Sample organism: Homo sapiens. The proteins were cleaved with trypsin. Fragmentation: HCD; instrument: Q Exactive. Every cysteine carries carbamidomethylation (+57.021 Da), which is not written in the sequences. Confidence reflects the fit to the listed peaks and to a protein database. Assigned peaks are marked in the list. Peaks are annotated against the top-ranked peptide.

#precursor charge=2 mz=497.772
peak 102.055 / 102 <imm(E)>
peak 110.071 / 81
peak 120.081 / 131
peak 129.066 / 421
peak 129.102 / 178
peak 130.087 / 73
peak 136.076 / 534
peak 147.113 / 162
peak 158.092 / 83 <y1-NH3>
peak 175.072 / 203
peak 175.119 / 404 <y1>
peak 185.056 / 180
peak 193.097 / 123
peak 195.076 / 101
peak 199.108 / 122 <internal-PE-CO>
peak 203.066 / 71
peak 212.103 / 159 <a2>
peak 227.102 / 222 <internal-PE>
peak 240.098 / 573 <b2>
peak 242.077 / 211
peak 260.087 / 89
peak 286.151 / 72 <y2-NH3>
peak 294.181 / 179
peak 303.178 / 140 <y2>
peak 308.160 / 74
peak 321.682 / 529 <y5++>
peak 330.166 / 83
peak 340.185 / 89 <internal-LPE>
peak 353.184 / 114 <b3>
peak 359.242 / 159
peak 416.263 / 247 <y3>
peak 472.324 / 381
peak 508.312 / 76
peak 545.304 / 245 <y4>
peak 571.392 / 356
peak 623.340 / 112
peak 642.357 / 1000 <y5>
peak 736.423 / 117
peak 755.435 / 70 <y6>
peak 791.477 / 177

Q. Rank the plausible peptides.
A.
1. (pyro)-QQLPEIQR | very high, 99%

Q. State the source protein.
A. Putative ATP-dependent RNA helicase DHX57 (DHX57, Q6P158), residues 989 to 996.

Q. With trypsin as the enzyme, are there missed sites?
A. No site was missed.

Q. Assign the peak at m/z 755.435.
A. Identity of m/z 755.435: y6 - the last 6 residues (LPEIQR), charge 1+.

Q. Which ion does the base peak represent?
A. Assignment for m/z 642.357: y5, i.e. the last 5 residues (PEIQR), charge 1+.